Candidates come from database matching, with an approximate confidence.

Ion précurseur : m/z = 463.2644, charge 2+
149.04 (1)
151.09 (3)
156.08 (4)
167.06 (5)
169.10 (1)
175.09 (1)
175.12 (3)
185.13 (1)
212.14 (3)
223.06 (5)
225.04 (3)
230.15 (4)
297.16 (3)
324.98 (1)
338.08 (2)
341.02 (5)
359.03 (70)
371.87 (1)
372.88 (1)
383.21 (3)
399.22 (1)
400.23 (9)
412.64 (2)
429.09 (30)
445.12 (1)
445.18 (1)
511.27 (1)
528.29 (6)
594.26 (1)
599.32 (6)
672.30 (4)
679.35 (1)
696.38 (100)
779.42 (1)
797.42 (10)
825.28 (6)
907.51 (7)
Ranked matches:
  KTPAQPQR	firm, 99%
Mods: none
Molecular formula: C39H68N14O12
Bonds covered: 6 of 7
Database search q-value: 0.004
What each peak is: y1 = 175.12 | y3 = 400.23 | y4 = 528.29 | y5 = 599.32 | y6 = 696.38 | y7 = 797.42 | b2 = 230.15 | y3-NH3 = 383.21 | y6-NH3 = 679.35 | y7-H2O = 779.42 | b2-H2O = 212.14 | int. PA = 169.10 | int. PAQ = 297.16

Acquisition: Species sampled: Homo sapiens. The sample: strain: HCT116; material: cells; treatment: doxorubicin and biotin; dose: doxorubicin 1 µM; biotin 50 µM; time: 24 h; medium: McCoy's 5A with dialyzed FBS; extract: streptavidin enrichment of biotinylated proteins. Proteins were subjected to digestion with trypsin. Which instrument? Q Exactive. Charge deconvolution was applied to those fragments whose charge was readable.